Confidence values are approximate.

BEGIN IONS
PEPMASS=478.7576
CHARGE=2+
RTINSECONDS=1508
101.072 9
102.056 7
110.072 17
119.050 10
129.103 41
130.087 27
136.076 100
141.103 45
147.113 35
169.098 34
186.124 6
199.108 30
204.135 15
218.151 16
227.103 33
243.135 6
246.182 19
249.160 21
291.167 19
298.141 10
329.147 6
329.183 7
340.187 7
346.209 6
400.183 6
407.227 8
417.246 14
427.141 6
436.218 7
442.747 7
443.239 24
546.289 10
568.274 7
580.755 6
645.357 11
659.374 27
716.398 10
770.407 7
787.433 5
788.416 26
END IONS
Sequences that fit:
1. APELQ(deam)AQAK, probability 0.99
Monoisotopic mass: 955.4975 Da
Mass error: +3.3 ppm
Share of listed intensity explained: 61%
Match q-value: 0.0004
Protein: Apolipoprotein A-II (APOA2, P83704)
Protein's organism: Equus caballus
Neutral mass: 955.501 Da
Peak assignments:
101.072 Imm-Q
102.056 Imm-E
129.103 y1-H2O
130.087 y1-NH3
141.103 a2
147.113 y1
169.098 b2
199.108 internal-PE-CO
218.151 y2
227.103 internal-PE
243.135 internal-EL
298.141 b3
329.147 internal-Q(deam)AQ
329.183 y3-NH3
340.187 internal-PEL
346.209 y3
400.183 internal-Q(deam)AQA
417.246 y4
443.239 y8 2+
546.289 y5
659.374 y6
770.407 y7-H2O
788.416 y7

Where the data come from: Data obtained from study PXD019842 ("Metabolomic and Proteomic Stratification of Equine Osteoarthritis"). Taxon: Equus caballus. Sample conditions: material: synovial fluid; extract: ProteoMiner depleted. Protein digestion was performed with trypsin. For these measurements the instrument was Q Exactive.